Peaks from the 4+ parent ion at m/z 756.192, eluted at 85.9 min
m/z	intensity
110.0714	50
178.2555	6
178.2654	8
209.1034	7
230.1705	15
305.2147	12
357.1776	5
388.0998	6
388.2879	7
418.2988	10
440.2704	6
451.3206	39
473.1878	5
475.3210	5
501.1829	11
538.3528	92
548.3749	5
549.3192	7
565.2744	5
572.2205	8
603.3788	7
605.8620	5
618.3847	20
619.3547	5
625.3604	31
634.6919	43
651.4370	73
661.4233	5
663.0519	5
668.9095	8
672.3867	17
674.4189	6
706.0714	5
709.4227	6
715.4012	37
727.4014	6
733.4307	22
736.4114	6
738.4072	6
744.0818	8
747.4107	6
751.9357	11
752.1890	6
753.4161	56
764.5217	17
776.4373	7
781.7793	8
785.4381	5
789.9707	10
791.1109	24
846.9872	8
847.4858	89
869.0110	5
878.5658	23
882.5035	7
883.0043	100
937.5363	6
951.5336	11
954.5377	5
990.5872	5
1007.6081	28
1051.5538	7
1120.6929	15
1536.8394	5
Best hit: (+304.21)-LGQAEK(+304.21)TELDAHLENLLSK(+304.21) (99%)
Mods: a TMTpro tag on the N-terminus, a TMTpro tag on K6 and a TMTpro tag on K19; Molecular formula: C115[13C]21H228N28[15N]6O41; Calculated mass: 3020.7328 Da; Bonds covered: 17 of 18; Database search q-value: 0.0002; Protein match: Endophilin-B1 (Sh3glb1, Q9JK48); Protein's organism: Mus musculus; Precursor neutral mass: 3020.739 Da; Residues the ladder does not order: E5-K6
Ions assigned: {"110.0714": "immonium H", "209.1034": "int. AH", "305.2147": "whole tag", "357.1776": "int. LEN", "418.2988": "b1", "451.3206": "y1", "475.3210": "b2", "538.3528": "y2", "603.3788": "b3", "618.3847": "b6²⁺", "634.6919": "b12³⁺", "651.4370": "y3", "668.9095": "b7²⁺", "672.3867": "b13³⁺", "674.4189": "b4", "715.4012": "b14³⁺", "733.4307": "b8²⁺", "751.9357": "prec-NH3⁴⁺", "752.1890": "prec-NH3⁴⁺ isotope", "753.4161": "b15³⁺", "764.5217": "y4", "789.9707": "b9²⁺", "791.1109": "b16³⁺", "847.4858": "b10²⁺", "878.5658": "y5", "883.0043": "b11²⁺", "951.5336": "b12²⁺", "990.5872": "y6-NH3", "1007.6081": "y6", "1120.6929": "y7"}

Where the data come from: The specimen is from Mus musculus. Recorded for this sample: material: heart. Digestion was done with trypsin. The instrument in this experiment was Orbitrap Fusion Lumos; ions were fragmented by HCD.